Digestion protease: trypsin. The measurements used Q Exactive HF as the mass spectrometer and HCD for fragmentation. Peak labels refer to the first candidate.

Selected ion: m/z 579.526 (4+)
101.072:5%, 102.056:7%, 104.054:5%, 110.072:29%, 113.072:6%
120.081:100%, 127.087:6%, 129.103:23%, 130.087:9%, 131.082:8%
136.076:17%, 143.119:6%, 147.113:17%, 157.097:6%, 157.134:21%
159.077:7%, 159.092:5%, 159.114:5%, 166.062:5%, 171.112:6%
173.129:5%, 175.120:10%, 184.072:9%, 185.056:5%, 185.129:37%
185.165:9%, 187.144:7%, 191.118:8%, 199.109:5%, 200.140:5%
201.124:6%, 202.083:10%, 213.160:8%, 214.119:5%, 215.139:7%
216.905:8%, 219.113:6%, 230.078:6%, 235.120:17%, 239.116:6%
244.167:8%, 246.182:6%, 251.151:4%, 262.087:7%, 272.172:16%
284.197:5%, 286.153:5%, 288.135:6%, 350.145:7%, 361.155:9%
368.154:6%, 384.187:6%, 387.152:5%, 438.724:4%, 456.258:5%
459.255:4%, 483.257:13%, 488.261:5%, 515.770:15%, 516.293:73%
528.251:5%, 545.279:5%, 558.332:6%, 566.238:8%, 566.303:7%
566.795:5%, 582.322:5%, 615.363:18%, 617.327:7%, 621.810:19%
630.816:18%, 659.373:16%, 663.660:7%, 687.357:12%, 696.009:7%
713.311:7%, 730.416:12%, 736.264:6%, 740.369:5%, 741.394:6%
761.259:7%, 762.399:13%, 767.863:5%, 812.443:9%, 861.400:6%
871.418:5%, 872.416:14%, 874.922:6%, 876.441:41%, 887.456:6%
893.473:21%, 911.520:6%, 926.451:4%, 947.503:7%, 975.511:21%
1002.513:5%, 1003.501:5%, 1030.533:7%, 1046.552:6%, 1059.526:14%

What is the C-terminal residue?
Residue: lysine (K).

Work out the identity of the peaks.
{"147.113": "y1", "246.182": "y2", "617.327": "y5", "730.416": "y6", "893.473": "y7", "1030.533": "y8", "515.770": "y8++", "630.816": "y10++", "687.357": "y11++", "926.451": "y15++", "663.660": "y16+++", "696.009": "y17+++", "230.078": "b2", "129.103": "y1-H2O", "130.087": "y1-NH3", "876.441": "y7-NH3", "438.724": "y7-NH3++", "621.810": "y10-H2O++", "861.400": "y14-NH3++", "202.083": "a2", "350.145": "DPH internal", "566.238": "PHLCD internal", "713.311": "PHLCDF internal", "101.072": "imm(Q)", "102.056": "imm(E)", "110.072": "imm(H)", "120.081": "imm(F)", "136.076": "imm(Y)"}

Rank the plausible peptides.
1. NDPHLCDFIETHYLNEQVK, firm, 99%

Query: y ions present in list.
y1, y2, y5, y6, y7, y8, y10, y11, y15, y16 and y17.

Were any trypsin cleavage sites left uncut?
Count: 0.